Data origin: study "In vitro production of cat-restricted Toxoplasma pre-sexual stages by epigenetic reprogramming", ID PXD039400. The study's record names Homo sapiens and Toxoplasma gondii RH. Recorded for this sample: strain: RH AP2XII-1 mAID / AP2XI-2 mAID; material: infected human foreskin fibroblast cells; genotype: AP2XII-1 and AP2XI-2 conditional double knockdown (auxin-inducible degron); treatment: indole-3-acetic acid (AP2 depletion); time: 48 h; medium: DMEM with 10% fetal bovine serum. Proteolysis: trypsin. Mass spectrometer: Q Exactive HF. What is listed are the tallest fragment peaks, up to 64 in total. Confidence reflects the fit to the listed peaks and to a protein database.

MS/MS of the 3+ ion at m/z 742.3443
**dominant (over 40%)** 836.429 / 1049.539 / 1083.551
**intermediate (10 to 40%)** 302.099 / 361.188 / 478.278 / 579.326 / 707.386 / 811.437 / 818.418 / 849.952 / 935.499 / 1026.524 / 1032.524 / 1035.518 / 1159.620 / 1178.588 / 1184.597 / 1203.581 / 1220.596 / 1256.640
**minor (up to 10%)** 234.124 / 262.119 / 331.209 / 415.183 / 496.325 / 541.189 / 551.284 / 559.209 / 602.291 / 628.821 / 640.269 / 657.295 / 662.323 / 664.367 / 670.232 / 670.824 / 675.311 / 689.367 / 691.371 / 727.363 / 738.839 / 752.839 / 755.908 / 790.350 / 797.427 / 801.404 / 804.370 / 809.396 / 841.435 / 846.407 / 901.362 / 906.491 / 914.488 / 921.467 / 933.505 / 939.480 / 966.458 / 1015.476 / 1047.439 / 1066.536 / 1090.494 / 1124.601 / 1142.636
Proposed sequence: NFVQGEENEENVEQTFGVR - 0.99
Modifications: none; Chemical formula: C94H141N27O36; Theoretical neutral mass: 2224.0033 Da; Taxon: Toxoplasma gondii; Residues whose order the peaks leave open: N1-F2, Q4-E6, E7-E9, G17-R19
What each peak is:
331.209,y3
478.278,y4
579.326,y5
707.386,y6
836.429,y7
935.499,y8
1049.539,y9
1178.588,y10
262.119,b2
361.188,b3
675.311,b6
1047.439,b9
818.418,y7-18
657.295,b6-18
234.124,a2